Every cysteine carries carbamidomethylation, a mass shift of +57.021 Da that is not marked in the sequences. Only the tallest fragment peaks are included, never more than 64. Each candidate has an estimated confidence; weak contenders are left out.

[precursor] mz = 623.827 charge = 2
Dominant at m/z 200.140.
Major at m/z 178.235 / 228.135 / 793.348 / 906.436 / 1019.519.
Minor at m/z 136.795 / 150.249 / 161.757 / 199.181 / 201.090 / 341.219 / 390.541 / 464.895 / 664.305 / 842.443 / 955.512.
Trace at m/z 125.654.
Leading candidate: NIIIEM(ox)QNQK (90%)
Monoisotopic mass: 1245.6387 Da
Bond coverage: 4 of 9
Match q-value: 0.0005
Observed mass: 1245.639 Da
Order not fixed by the main ion series: N1-I2, M6-K10
Explained peaks:
a2	200.140
y7	906.436
y8	1019.519
b2	228.135
y6	793.348
b3	341.219
y7-CH4SO	842.443
y5	664.305

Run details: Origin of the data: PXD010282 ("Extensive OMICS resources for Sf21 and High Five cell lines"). Organisms in this study: Spodoptera frugiperda and Trichoplusia ni. Experimental condition: strain: High Five; material: cells; extract: tryptic peptides, high pH reversed-phase prefractionated; method: MaxQuant Andromeda peak list, HCD FTMS. Protease: trypsin. Fragments with a clear isotope pattern were recalculated as singly charged ions.